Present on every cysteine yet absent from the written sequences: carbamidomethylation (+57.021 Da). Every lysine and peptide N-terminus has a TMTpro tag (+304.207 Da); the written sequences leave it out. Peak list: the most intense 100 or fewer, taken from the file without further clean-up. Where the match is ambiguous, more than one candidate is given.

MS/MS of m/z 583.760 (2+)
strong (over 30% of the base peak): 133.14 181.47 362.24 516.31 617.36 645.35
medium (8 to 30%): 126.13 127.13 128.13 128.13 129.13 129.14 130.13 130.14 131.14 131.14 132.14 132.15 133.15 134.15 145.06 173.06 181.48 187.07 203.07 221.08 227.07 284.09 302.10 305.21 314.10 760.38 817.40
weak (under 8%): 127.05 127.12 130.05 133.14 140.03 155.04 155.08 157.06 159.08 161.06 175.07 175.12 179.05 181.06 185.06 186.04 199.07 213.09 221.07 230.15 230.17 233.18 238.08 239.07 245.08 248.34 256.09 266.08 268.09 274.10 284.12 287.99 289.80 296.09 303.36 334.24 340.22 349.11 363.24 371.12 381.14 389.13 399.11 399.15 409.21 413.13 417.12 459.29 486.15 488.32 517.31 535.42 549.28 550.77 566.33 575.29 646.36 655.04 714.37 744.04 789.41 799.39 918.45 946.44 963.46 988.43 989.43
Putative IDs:
#1 GPGEN[+0.9840]GEDS, 0.99
Calculated mass: 1165.5060 Da | Backbone bonds with an ion: 7 of 8 | From protein: Twinfilin-2 (Twf2, Q9Z0P5) | Position in protein: 341-349 | Organism: Mus musculus | Neutral mass: 1165.505 Da
Fragment assignments: b1 (362.24) | b4 (645.35) | b3 (516.31) | reporter ion (133.14) | a4 (617.36) | y2-H2O (203.07) | y2 (221.08) | internal GEN[+0.9840] (302.10) | reporter ion (130.13) | reporter ion (132.15) | b6 (817.40) | b5 (760.38) | reporter ion (128.13) | reporter ion (126.13) | reporter ion (134.15) | reporter ion (131.14) | internal GEN[+0.9840]-H2O (284.09) | reporter ion (132.14) | reporter ion (129.14) | internal N[+0.9840]G-CO (145.06) | reporter ion (131.14) | reporter ion (133.15) | internal N[+0.9840]G (173.06) | internal GE (187.07) | tag ion (305.21) | reporter ion (129.13) | reporter ion (130.14) | reporter ion (128.13) | reporter ion (127.13) | internal EN[+0.9840]-H2O (227.07) | b3 M+1 (517.31) | reporter ion (127.12) | internal EN[+0.9840] (245.08) | a6 (789.41) | internal N[+0.9840]GED (417.12) | a3 (488.32) | a7 (918.45) | b4 M+1 (646.36) | b7 (946.44) | internal GE-CO (159.08) | b6-H2O (799.39) | a1 (334.24) | b1 M+1 (363.24) | internal PGEN[+0.9840] (399.15) | y4-H2O (389.13) | internal PGE (284.12) | b2 (459.29) | reporter ion (133.14) | internal PG (155.08)

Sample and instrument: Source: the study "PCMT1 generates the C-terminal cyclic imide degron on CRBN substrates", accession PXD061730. Species in the dataset: Homo sapiens and Mus musculus. Cleavage enzyme: trypsin. Tandem mass spectra were obtained on Orbitrap Eclipse by means of HCD fragmentation.